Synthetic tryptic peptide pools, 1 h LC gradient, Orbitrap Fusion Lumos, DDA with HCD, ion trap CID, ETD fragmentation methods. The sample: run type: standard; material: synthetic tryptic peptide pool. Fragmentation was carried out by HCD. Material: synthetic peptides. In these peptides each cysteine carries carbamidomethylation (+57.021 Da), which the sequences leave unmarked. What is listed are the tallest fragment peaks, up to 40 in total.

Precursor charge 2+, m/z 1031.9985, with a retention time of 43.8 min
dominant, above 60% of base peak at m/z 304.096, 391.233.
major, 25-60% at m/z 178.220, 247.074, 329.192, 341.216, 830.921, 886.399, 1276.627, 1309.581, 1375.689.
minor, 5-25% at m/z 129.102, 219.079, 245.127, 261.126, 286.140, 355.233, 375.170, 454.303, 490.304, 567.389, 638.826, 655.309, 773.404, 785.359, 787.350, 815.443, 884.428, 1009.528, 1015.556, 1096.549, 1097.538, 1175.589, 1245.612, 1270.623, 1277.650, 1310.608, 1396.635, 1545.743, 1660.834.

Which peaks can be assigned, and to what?
391.233 -> y3 +PFK, 490.304 -> y4 +V, 815.443 -> y7 +TSH, 1015.556 -> y9 +SL, 1175.589 -> y10 +C, 1276.627 -> y11 +T, 638.826 -> y11^2, 1375.689 -> y12 +V, 773.404 -> y14^2 +GL, 1660.834 -> y15 +N(+0.98), 830.921 -> y15^2, 247.074 -> b2 +DM, 304.096 -> b3 +G, 787.350 -> b8, 129.102 -> y1-H2O, 219.079 -> a2, 245.127 -> PF internal, 286.140 -> N(+0.98)GL internal, 1277.650 -> y11 isotope

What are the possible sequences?
DMGVN(+0.98)GLVTCSLTSHVPFK - almost certain

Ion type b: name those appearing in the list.
b2, b3 and b8.

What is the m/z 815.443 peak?
m/z 815.443: y7, the last 7 residues (TSHVPFK), charge 1+.

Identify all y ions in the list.
y3, y4, y7, y9, y10, y11, y12, y14 and y15.